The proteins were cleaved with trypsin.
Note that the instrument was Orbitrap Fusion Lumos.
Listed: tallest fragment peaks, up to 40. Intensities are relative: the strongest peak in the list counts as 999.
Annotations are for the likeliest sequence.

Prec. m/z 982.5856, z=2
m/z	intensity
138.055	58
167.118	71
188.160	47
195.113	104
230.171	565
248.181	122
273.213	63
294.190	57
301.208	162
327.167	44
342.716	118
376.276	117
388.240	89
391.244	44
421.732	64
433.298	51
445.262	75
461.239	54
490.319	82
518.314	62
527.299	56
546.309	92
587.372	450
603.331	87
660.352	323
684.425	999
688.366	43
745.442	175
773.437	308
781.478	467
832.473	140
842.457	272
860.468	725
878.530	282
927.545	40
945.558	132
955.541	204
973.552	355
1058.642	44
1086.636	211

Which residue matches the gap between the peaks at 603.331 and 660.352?
Observed difference: 57.021. Matching residue: glycine (G). Residue mass: 57.021.

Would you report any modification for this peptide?
Yes. On the peptide: a TMT 6/10/11-plex tag on the N-terminus and a TMT 6/10/11-plex tag on K17.

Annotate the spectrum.
* 376.276 = y1 +K[+229.1629]
* 433.298 = y2 +G
* 490.319 = y3 +G
* 587.372 = y4 +P
* 684.425 = y5 +P
* 781.478 = y6 +P
* 878.530 = y7 +P
* 301.208 = b1 +[+229.1629]-A
* 388.240 = b2 +S
* 445.262 = b3 +G
* 546.309 = b4 +T
* 603.331 = b5 +G
* 660.352 = b6 +G
* 773.437 = b7 +L
* 860.468 = b8 +S
* 973.552 = b9 +L
* 1086.636 = b10 +L
* 842.457 = b8-H2O
* 955.541 = b9-H2O
* 273.213 = a1
* 518.314 = a4
* 745.442 = a7
* 832.473 = a8
* 945.558 = a9
* 1058.642 = a10
* 167.118 = int PP-CO
* 195.113 = int PP
* 230.171 = tag ion

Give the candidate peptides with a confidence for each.
[+229.1629]-ASGTGGLSLLPPPPGGK[+229.1629] [high, 99%]

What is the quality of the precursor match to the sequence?
Taking 982.5827 as the calculated m/z, the error equals +3.0 ppm.

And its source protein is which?
Adaptin ear-binding coat-associated protein 1 (Necap1, Q9CR95), residues 178 to 194.

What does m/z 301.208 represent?
The m/z 301.208 peak is b1, meaning the first residue (A), charge 1+.

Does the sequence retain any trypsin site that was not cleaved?
No site was missed.